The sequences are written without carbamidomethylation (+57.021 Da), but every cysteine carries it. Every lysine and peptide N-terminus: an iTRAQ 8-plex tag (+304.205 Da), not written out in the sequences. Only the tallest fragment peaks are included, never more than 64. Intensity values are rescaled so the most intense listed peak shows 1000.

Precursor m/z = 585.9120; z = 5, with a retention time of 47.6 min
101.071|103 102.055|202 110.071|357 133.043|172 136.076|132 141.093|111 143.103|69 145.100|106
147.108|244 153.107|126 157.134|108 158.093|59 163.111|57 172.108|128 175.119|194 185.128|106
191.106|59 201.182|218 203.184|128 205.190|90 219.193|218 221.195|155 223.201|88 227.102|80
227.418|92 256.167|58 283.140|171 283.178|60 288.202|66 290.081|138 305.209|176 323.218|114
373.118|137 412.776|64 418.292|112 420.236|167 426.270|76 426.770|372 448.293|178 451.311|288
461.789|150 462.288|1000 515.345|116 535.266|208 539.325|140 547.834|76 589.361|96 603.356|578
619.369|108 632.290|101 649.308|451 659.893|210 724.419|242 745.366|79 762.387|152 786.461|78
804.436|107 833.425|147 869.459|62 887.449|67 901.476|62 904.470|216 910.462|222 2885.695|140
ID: DKAPGQLECETAIAALNSCLR (very high, 99%)
Modifications: only the fixed ones
Chemical formula: C109[13C]14H209N35[15N]2O40S2
Intensity explained: 58%
Peaks accounted for: b3^2+ at 462.288, b6^2+ at 603.356, y5 at 649.308, b2^2+ at 426.770, b8^2+ at 724.419, b11-H2O^2+ at 910.462, y8 at 904.470, b7^2+ at 659.893, y4 at 535.266, imm(E) at 102.055, y1 at 175.119, tag ion at 305.209, imm(C(cam)) at 133.043, internal PGQ at 283.140, b1 at 420.236, y6 at 762.387, y7 at 833.425, b5^2+ at 539.325, internal EC at 290.081, internal AI-CO at 157.134, b9^2+ at 804.436, internal AI at 185.128, imm(Q) at 101.071, y5-NH3 at 632.290, y6-NH3 at 745.366, y8-NH3 at 887.449, y2 at 288.202, y1-NH3 at 158.093, internal AIA at 256.167

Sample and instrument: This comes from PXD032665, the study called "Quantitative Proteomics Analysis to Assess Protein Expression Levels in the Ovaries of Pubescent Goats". Sample source (organism): Capra hircus. Conditions of this sample: strain: Anhui white goat; material: ovary; itraq mix: prepubertal and pubertal ovaries. Digest: trypsin. Mass spectrometer: Q Exactive HF.